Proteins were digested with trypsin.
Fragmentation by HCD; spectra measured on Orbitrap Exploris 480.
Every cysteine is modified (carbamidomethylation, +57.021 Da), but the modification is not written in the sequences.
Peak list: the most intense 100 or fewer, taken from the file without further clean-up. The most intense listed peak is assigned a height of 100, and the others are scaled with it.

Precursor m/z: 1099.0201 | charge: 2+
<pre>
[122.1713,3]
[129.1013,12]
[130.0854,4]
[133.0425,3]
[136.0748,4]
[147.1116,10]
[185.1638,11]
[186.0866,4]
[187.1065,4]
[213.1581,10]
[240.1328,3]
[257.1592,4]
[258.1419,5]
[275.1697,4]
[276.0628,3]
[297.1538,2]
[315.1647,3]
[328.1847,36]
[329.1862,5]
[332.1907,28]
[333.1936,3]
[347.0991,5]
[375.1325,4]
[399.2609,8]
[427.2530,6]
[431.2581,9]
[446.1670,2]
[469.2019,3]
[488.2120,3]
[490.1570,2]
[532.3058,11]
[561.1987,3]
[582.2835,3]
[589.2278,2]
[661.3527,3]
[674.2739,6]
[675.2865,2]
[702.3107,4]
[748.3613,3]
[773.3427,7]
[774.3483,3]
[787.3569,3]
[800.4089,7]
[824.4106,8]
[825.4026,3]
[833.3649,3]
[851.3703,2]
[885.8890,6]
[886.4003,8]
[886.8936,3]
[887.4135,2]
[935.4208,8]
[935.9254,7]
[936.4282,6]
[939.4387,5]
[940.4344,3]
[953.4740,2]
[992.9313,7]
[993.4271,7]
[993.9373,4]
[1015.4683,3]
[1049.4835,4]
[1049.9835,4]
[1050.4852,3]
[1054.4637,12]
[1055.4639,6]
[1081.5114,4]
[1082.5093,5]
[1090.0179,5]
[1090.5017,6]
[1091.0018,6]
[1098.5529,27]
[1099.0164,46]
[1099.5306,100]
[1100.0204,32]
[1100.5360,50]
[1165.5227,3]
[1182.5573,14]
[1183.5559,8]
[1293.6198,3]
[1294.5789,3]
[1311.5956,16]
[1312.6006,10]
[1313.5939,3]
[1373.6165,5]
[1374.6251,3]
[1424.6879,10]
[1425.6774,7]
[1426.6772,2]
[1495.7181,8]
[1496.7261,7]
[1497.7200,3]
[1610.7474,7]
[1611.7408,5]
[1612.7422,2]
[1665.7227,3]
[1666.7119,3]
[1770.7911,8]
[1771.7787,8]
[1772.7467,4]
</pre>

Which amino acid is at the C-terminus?
K, that is, lysine.

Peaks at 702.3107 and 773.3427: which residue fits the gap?
The gap equals 71.0320 and corresponds to alanine (A), which has a residue mass of 71.0371.

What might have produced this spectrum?
VLDVCDALEKDDYETVGQK 99%

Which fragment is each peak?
{"129.1013": "y1-H2O", "130.0854": "y1-NH3", "133.0425": "imm(C(cam))", "136.0748": "imm(Y)", "147.1116": "y1", "185.1638": "a2", "186.0866": "int. GQ", "213.1581": "b2", "257.1592": "y2-H2O", "258.1419": "y2-NH3", "275.1697": "y2", "276.0628": "int. CD", "315.1647": "y3-NH3", "328.1847": "b3", "329.1862": "b3 iso1", "332.1907": "y3", "333.1936": "y3 iso1", "347.0991": "int. CDA", "375.1325": "int. DVC", "399.2609": "a4", "427.2530": "b4", "431.2581": "y4", "446.1670": "int. VCDA", "488.2120": "int. LDVC", "490.1570": "int. DVCD", "532.3058": "y5", "661.3527": "y6", "702.3107": "b6", "748.3613": "y13++", "773.3427": "b7", "774.3483": "b7 iso1", "824.4106": "y7", "833.3649": "b14++", "885.8890": "y15++", "935.4208": "y16++", "935.9254": "y16++ iso1", "936.4282": "y16++ iso2", "939.4387": "y8", "940.4344": "y8 iso1", "992.9313": "y17++", "993.4271": "y17++ iso1", "993.9373": "y17++ iso2", "1015.4683": "b9", "1049.4835": "y18++", "1049.9835": "y18++ iso1", "1050.4852": "y18++ iso2", "1054.4637": "y9", "1055.4639": "y9 iso1", "1090.0179": "p-H2O++", "1090.5017": "p-NH3++", "1091.0018": "p-NH3++ iso1", "1099.0164": "p++", "1165.5227": "y10-NH3", "1182.5573": "y10", "1183.5559": "y10 iso1", "1294.5789": "y11-NH3", "1311.5956": "y11", "1312.6006": "y11 iso1", "1313.5939": "y11 iso2", "1373.6165": "b12", "1374.6251": "b12 iso1", "1424.6879": "y12", "1495.7181": "y13", "1496.7261": "y13 iso1", "1497.7200": "y13 iso2", "1610.7474": "y14", "1611.7408": "y14 iso1", "1612.7422": "y14 iso2", "1665.7227": "b14", "1666.7119": "b14 iso1", "1770.7911": "y15"}

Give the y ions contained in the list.
y1, y2, y3, y4, y5, y6, y7, y8, y9, y10, y11, y12, y13, y14, y15, y16, y17 and y18.

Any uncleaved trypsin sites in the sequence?
1, on the C-terminal side of K10.